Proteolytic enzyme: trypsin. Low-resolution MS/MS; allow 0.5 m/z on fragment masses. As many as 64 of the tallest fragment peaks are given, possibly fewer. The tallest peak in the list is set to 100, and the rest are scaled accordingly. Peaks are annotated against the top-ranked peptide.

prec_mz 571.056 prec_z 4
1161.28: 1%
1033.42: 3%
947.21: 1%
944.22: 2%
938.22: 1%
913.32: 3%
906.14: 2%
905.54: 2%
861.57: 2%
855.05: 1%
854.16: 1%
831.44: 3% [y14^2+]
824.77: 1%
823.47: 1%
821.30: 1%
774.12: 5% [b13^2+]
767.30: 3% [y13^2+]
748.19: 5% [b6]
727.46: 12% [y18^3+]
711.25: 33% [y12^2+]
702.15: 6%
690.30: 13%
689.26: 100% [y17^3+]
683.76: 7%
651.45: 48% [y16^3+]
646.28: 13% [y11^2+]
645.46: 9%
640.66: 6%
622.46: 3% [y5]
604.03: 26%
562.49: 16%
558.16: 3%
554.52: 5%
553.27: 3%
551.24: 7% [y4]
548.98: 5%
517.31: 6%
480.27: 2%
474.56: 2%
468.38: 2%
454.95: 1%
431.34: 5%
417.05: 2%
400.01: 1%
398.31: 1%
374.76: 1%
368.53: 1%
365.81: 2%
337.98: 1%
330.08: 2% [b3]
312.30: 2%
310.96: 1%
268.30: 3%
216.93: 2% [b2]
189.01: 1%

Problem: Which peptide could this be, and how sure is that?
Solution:
  TDLE[+14.0157]M[+15.9949]QIEGLKEELAYLKK (confidence 90%)

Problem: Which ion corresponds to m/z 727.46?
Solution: The peak at m/z 727.46 comes from y18^3+, that is, the last 18 residues (DLEMQIEGLKEELAYLKK), charge 3+.